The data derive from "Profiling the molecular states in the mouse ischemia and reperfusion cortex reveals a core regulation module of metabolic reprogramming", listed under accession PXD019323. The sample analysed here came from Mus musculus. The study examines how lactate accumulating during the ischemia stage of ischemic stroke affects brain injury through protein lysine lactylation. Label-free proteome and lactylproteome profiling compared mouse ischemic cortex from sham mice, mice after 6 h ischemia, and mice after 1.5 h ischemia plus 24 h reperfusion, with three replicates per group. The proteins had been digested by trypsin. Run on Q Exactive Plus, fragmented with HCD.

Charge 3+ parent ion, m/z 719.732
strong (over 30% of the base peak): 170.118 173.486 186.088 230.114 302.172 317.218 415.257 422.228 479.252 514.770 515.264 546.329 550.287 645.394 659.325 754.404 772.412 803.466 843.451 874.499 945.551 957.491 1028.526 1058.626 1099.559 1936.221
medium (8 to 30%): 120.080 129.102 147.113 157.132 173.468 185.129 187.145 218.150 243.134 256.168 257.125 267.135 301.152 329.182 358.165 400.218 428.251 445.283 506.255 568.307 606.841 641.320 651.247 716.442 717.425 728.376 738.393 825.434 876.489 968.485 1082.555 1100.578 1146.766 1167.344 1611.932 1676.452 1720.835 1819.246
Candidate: SK[hydroxyisobutyryl]LEDIANAALAASAVTQVAK (medium, 80%)
Measured neutral mass: 2156.174 Da
Peak annotations: [(129.102, "y1-H2O"), (147.113, "y1"), (157.132, "IA-CO internal"), (185.129, "IA internal"), (186.088, "AN internal"), (218.150, "y2"), (230.114, "TQ internal"), (243.134, "LE internal"), (256.168, "AAL internal"), (257.125, "ANA internal"), (301.152, "AASA internal"), (302.172, "b2"), (317.218, "y3"), (329.182, "VTQ internal"), (358.165, "LED internal"), (400.218, "AVTQ internal"), (415.257, "b3"), (422.228, "b7++"), (428.251, "y4-NH3"), (445.283, "y4"), (479.252, "b8++"), (506.255, "b9-NH3++"), (514.770, "b9++"), (546.329, "y5"), (550.287, "b10++"), (641.320, "b5-H2O"), (645.394, "y6"), (659.325, "b5"), (716.442, "y7"), (754.404, "b6-H2O"), (772.412, "b6"), (803.466, "y8"), (825.434, "b7-H2O"), (843.451, "b7"), (874.499, "y9"), (945.551, "y10"), (957.491, "b8"), (1028.526, "b9"), (1058.626, "y11"), (1082.555, "b10-NH3"), (1099.559, "b10")]